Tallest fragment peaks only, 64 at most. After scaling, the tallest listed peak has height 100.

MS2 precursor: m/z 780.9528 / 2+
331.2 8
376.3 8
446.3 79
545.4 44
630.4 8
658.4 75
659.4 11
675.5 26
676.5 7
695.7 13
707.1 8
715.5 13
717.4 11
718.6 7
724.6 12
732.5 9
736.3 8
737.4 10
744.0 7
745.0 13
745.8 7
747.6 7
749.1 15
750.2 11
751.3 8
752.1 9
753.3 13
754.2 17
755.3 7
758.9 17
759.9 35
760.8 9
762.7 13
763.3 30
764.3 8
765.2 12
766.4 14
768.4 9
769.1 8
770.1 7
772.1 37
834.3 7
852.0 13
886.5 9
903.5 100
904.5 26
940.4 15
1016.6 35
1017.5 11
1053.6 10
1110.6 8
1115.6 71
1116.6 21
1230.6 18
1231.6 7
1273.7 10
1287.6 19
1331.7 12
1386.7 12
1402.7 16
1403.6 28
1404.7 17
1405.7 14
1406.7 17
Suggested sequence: (+229.16)-TDVLPGQLGYLR
Confidence: secure, 99%
Mods: a TMT 6/10/11-plex tag on the N-terminus | Elemental formula: C68[13C]4H118N17[15N]O20 | Calculated mass: 1559.8874 Da | Cleavages seen: 9 of 11 | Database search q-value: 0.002 | Order taken from the database: P5-Q7
Peaks accounted for: 903.5 -> y8, 1016.6 -> y9, 1115.6 -> y10, 1230.6 -> y11, 331.2 -> b1, 446.3 -> b2, 545.4 -> b3, 658.4 -> b4, 940.4 -> b7, 1053.6 -> b8, 1110.6 -> b9, 1273.7 -> b10, 1386.7 -> b11, 886.5 -> y8-NH3, 737.4 -> b5-H2O, 630.4 -> a4, 772.1 -> parent-H2O^2, 659.4 -> b4 M+1, 904.5 -> y8 M+1, 1017.5 -> y9 M+1, 1116.6 -> y10 M+1, 1231.6 -> y11 M+1

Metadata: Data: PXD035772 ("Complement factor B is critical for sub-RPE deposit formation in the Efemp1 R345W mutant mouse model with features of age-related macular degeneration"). Taxon: Mus musculus. Protease used: trypsin. Spectra were acquired by CID fragmentation; the instrument was Orbitrap Fusion Lumos. The fragment scans are low resolution (about ±0.5 m/z).